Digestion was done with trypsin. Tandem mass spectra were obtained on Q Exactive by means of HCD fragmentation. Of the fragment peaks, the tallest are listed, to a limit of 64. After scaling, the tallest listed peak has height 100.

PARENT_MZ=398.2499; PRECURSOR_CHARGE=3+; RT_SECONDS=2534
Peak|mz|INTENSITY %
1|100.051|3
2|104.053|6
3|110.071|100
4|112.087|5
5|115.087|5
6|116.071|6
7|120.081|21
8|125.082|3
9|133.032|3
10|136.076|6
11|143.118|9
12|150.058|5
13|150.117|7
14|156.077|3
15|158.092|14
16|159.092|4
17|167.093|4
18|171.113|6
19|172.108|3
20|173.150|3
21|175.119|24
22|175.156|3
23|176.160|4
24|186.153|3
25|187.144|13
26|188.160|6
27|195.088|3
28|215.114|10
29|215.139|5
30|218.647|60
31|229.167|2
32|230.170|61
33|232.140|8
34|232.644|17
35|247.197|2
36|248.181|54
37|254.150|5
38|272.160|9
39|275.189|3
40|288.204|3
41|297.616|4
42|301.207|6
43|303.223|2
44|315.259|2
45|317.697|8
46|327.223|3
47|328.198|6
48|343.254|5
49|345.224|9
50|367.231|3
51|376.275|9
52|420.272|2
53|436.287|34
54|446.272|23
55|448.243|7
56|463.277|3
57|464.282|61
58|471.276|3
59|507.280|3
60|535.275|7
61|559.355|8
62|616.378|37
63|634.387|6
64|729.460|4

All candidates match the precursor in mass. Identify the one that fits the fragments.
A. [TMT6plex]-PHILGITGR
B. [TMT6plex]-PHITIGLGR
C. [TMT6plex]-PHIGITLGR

Candidate C.

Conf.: very high
Identified fragments: imm. H = 110.071 | intact tag = 230.170 | b2 = 464.282 | y6 = 616.378 | a2 = 436.287 | y1 = 175.119 | y4 = 446.272 | b2²⁺ = 232.644 | y1-NH3 = 158.092 | internal-IT-CO = 187.144 | y2-NH3 = 215.114 | internal-GIT = 272.160 | y3 = 345.224 | internal-IG-CO = 143.118 | y2 = 232.140 | y5 = 559.355 | b4²⁺ = 317.697 | internal-IG = 171.113 | b4 = 634.387 | y3-NH3 = 328.198 | internal-GIT-H2O = 254.150 | imm. R-NH3 = 112.087 | internal-IT = 215.139 | y7 = 729.460 | b1 = 327.223